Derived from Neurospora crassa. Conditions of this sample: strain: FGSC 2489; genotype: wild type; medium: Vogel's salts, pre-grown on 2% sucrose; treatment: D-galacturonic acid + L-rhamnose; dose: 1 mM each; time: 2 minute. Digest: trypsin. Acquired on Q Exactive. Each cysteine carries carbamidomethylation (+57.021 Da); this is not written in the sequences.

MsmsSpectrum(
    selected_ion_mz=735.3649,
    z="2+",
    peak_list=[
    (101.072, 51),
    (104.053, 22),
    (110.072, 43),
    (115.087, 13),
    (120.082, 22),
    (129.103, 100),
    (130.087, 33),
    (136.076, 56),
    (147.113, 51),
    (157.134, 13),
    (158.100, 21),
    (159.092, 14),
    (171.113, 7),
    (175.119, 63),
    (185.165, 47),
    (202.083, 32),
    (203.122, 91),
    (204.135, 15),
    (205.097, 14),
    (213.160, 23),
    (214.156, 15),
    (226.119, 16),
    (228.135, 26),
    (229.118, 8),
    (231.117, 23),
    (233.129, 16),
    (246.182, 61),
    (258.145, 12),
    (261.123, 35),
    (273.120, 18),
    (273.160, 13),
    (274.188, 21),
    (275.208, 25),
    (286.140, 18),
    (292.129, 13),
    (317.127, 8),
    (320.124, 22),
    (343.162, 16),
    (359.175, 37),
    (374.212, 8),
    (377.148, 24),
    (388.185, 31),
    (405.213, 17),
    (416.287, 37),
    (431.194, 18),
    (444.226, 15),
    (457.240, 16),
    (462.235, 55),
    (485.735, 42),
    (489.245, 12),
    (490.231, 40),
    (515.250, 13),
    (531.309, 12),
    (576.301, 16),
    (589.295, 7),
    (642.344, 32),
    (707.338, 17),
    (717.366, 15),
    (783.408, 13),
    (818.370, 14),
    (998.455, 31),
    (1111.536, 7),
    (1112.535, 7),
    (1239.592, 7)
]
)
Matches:
- MVQLYQMEGDKK (prob. 90%)
Modified residues: none
Matched intensity: 37%
Organism: Neurospora crassa
Precursor neutral mass: 1468.715 Da
Order taken from the database: M1-V2, Y5-Q6, E8-D10
Fragment ions: immonium Q (101.072) | immonium M (104.053) | y1-H2O (129.103) | y1-NH3 (130.087) | immonium Y (136.076) | y1 (147.113) | a2 (203.122) | b2 (231.117) | y2 (275.208) | b3 (359.175) | int(QLY) (405.213) | y5 (576.301) | y6 (707.338) | y7-NH3 (818.370) | y8 (998.455) | y9 (1111.536) | y9+i (1112.535) | y10 (1239.592)